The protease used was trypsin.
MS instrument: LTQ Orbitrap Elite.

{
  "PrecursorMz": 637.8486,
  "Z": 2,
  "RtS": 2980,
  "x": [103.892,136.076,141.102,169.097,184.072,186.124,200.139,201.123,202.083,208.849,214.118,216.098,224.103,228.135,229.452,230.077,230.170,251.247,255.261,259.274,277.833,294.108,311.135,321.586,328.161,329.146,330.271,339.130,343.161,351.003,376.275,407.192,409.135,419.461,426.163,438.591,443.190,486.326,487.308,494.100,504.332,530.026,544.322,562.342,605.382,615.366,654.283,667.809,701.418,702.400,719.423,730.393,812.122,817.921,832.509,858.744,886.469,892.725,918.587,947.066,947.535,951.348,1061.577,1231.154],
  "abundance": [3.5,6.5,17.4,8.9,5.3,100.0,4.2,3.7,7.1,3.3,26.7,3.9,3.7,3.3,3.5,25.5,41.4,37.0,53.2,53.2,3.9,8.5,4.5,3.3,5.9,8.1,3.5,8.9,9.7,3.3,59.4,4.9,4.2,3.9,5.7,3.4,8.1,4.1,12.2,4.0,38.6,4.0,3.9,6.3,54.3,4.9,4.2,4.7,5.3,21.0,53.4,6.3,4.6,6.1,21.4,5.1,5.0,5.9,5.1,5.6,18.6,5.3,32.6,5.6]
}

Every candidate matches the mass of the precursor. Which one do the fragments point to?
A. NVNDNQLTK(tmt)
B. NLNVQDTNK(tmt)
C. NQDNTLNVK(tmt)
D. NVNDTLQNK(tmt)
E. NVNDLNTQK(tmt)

Choice E (NVNDLNTQK(tmt)). Ion types: b and y; matched: 7 for A, 2 for B, 1 for C, 7 for D and 10 for E.

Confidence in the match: almost certain
Peak identities: a2+ 186.12, y1+ 376.28, y3+ 605.38, y4+ 719.42, intact tag 230.17, y2+ 504.33, y7+ 1061.58, b2+ 214.12, internal-ND 230.08, y5+ 832.51, y4-NH3+ 702.40, y6+ 947.54, y2-NH3+ 487.31, internal-NDL 343.16, internal-VND 329.15, b4+ 443.19, internal-ND-CO 202.08, b3+ 328.16, b4-NH3+ 426.16, y4-H2O+ 701.42, b3-NH3+ 311.14, internal-LN-CO 200.14, y2-H2O+ 486.33, internal-NT 216.10, internal-LN 228.14